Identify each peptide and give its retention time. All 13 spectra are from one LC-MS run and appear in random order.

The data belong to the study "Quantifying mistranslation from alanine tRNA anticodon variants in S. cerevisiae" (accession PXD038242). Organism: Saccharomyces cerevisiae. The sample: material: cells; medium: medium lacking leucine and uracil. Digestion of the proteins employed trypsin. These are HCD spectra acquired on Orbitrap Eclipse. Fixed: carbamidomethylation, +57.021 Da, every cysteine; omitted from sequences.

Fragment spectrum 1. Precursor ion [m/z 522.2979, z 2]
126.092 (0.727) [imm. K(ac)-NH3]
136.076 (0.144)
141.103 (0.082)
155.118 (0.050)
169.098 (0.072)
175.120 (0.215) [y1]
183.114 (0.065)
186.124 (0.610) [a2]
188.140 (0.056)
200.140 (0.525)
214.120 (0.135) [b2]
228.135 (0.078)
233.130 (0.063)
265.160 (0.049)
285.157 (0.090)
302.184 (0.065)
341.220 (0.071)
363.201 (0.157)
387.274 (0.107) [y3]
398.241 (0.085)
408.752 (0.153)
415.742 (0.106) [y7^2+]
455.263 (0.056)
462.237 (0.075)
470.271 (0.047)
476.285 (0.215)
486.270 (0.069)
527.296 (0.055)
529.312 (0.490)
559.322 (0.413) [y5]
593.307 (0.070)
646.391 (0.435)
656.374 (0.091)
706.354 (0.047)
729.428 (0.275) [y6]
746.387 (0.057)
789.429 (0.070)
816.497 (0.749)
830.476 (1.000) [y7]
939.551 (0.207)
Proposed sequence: NVTK(+42.01)GDIVR, probability 0.99
RT (min): 30.3

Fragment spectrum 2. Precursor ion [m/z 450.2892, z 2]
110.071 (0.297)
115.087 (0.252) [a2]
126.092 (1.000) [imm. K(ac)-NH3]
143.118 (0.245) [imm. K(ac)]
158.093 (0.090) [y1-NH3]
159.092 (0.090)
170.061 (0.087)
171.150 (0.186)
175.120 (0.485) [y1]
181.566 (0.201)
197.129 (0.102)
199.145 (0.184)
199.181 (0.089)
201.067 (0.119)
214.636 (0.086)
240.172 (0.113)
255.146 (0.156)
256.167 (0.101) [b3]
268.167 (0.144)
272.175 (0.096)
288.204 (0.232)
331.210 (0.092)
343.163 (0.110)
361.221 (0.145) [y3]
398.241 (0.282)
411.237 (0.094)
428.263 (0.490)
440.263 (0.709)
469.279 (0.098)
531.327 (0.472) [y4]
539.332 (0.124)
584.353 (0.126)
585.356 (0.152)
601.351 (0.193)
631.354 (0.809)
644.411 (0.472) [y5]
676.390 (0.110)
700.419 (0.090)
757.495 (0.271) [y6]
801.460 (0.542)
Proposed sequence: AALLK(+42.01)SVR, probability 0.99
RT (min): 38.2

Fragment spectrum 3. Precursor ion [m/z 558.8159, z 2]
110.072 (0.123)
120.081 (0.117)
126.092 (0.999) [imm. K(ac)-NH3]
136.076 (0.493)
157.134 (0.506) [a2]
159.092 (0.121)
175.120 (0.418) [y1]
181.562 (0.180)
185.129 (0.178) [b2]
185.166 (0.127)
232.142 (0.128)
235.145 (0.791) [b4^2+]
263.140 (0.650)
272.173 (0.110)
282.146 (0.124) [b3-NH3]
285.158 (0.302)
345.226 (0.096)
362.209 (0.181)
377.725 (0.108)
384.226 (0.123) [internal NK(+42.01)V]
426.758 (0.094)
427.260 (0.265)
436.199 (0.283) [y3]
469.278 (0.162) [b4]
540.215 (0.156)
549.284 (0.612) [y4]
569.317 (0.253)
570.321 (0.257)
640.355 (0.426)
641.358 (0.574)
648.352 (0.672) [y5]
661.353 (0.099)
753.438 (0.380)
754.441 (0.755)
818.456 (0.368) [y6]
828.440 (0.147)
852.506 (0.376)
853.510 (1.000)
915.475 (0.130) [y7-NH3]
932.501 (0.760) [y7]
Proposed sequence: AINK(+42.01)VLCTR, probability 0.99
RT (min): 36.2

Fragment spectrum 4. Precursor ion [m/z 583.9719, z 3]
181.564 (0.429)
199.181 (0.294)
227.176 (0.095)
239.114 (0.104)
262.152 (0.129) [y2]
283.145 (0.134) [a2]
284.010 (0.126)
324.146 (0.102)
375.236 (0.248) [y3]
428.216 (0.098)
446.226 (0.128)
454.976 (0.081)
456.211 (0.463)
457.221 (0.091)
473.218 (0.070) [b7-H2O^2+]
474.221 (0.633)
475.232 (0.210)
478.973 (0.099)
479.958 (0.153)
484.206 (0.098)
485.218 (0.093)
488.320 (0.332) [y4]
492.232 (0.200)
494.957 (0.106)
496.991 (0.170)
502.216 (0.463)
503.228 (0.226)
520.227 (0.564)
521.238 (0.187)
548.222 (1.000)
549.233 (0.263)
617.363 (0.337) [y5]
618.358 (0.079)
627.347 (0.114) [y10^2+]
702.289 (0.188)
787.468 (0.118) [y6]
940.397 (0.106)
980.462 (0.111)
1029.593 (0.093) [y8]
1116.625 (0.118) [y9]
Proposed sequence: YFWHSLEK(+42.01)ELISR, probability 0.99
RT (min): 72.6

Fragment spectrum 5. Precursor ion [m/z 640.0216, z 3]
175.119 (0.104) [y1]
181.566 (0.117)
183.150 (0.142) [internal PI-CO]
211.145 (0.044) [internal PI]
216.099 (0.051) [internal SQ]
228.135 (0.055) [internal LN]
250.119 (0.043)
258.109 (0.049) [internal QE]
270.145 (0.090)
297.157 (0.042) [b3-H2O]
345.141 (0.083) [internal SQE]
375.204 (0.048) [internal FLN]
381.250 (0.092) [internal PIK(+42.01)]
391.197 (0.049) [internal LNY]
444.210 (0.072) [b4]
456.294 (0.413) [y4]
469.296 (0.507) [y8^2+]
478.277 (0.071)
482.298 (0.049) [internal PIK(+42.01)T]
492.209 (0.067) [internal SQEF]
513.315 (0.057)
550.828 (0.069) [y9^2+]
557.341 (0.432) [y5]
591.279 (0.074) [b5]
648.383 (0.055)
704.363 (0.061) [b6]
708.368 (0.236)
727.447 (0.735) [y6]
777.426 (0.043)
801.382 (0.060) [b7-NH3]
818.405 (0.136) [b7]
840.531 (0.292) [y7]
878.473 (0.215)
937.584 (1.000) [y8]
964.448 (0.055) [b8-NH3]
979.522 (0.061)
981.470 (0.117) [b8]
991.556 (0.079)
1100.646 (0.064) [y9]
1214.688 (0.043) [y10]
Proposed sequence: VSQEFLNYPIK(+42.01)TPLAR, probability 0.99
RT (min): 72.8

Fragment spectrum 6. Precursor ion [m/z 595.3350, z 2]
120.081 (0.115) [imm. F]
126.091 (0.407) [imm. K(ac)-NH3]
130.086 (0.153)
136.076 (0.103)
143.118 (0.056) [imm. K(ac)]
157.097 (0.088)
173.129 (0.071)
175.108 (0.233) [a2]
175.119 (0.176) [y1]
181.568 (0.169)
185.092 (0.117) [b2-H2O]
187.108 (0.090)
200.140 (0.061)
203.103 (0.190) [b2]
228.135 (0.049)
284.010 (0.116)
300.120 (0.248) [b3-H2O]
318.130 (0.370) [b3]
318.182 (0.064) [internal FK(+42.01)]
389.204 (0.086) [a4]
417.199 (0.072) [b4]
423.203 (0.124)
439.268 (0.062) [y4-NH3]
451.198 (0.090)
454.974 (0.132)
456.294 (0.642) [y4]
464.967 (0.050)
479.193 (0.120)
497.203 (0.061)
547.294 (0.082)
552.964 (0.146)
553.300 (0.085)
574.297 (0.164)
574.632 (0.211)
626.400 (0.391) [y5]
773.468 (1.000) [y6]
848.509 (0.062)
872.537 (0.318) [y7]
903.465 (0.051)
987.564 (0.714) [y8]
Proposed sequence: TTDVFK(+42.01)PLAR, probability 0.99
RT (min): 52.9

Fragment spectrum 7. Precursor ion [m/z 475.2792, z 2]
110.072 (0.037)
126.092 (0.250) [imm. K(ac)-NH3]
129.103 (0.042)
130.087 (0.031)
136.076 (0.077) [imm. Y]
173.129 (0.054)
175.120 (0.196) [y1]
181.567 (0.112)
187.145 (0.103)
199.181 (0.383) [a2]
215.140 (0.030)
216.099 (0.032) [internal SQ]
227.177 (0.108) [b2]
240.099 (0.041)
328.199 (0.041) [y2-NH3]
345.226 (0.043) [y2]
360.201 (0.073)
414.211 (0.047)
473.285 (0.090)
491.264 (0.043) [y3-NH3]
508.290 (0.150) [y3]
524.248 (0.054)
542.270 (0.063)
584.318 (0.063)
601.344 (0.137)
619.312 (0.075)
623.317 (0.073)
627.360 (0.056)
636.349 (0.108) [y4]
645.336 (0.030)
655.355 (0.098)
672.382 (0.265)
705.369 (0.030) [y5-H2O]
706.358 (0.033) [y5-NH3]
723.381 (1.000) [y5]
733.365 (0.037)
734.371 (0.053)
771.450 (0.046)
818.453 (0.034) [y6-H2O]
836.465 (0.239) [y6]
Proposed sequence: ILSQYK(+42.01)R, probability 0.99
RT (min): 25.8

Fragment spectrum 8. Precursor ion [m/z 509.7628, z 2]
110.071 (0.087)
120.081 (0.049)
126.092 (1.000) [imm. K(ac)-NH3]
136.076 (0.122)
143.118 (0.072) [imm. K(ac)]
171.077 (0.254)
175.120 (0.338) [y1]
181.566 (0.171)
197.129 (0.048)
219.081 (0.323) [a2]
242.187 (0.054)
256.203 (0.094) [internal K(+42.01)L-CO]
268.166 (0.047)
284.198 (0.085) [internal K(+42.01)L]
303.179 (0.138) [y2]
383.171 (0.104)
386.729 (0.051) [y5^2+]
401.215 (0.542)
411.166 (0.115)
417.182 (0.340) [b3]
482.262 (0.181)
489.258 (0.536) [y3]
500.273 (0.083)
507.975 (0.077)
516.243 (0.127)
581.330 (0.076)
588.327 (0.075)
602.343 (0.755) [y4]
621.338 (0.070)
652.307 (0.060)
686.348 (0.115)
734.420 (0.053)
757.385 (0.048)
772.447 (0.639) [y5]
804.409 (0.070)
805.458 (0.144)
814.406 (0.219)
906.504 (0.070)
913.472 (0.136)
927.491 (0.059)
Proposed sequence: DMK(+42.01)LWQR, probability 0.99
RT (min): 49.2

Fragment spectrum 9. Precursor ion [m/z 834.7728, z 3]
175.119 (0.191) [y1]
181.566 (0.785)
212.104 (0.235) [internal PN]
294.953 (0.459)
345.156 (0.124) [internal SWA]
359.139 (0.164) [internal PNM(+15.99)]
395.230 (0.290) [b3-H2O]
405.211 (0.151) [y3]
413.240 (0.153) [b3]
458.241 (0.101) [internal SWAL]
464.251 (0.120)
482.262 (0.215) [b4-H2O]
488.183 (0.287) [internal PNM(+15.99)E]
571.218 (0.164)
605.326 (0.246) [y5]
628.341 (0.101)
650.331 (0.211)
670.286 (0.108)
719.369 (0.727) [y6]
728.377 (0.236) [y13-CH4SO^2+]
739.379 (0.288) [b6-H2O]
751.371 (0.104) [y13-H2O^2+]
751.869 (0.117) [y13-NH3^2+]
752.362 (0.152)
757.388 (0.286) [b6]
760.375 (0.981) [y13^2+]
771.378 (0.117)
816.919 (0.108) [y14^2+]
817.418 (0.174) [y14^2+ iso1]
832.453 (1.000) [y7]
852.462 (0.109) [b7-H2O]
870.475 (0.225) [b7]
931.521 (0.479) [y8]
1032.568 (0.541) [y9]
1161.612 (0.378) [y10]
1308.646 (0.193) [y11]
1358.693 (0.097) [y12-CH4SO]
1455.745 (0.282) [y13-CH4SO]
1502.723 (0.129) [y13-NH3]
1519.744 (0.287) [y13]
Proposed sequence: EIK(+42.01)SWALLPNM(+15.99)ETVLNSLTER, probability 0.99
RT (min): 92.0

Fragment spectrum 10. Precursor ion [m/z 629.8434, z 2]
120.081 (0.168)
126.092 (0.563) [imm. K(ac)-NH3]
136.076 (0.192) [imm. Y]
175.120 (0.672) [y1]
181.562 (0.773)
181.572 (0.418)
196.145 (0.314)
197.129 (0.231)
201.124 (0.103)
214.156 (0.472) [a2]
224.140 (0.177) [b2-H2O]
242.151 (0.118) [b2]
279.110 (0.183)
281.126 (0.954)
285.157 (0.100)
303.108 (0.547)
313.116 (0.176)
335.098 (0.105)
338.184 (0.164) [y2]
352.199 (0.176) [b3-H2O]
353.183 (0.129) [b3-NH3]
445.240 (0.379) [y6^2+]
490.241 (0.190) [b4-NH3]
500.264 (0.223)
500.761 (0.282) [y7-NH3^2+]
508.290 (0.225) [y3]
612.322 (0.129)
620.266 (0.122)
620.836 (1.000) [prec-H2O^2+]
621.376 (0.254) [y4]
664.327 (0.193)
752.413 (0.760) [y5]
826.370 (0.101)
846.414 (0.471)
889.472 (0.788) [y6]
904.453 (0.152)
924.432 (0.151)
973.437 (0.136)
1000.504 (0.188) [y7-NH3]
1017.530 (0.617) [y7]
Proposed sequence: QIQHMIK(+42.01)YR, probability 0.99
RT (min): 28.5

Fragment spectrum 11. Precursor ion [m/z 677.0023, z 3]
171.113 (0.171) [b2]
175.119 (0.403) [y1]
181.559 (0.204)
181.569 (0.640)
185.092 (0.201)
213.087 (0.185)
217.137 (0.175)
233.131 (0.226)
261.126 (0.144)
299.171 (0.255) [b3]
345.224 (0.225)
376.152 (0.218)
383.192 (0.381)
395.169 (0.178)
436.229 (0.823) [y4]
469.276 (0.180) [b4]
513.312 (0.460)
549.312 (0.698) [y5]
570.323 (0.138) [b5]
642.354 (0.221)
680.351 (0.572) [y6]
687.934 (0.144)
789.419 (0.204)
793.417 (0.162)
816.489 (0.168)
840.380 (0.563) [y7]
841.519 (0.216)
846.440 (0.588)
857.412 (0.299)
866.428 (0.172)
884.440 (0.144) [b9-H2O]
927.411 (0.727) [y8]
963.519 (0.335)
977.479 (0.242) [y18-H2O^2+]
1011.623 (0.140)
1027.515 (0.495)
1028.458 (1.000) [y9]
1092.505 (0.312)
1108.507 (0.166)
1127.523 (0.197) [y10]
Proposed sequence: GIQK(+42.01)TGSSTVTSCMLGGFR, probability 0.99
RT (min): 61.0

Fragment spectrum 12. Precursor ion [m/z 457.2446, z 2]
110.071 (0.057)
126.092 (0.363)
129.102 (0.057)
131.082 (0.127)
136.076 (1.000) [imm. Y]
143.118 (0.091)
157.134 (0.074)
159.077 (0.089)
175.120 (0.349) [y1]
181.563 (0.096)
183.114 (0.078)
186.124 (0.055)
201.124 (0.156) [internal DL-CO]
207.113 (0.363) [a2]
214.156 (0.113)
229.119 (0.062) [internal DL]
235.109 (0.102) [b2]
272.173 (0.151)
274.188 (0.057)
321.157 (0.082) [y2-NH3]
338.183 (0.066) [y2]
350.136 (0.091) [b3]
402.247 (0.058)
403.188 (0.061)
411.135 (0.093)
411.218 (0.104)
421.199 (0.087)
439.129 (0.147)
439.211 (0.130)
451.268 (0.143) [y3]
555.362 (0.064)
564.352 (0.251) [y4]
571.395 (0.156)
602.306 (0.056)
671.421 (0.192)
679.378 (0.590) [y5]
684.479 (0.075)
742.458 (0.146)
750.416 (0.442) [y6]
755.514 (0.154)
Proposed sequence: YADLLYR, probability 0.99
RT (min): 42.6

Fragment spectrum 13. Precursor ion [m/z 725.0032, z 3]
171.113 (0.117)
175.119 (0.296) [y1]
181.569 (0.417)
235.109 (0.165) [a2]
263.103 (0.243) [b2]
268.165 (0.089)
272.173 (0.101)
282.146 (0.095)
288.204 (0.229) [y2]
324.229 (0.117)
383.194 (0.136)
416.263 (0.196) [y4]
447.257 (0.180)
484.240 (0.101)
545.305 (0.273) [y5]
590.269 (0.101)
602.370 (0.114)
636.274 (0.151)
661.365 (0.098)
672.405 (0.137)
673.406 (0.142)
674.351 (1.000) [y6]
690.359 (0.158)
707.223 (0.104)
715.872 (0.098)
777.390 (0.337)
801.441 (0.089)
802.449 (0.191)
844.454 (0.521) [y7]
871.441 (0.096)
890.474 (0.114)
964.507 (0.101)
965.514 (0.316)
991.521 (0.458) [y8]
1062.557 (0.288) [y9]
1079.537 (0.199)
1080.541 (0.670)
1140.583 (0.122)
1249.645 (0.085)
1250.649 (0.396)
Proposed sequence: FDANSSDINM(+15.99)AFK(+42.01)EEGALR, probability 0.99
RT (min): 60.5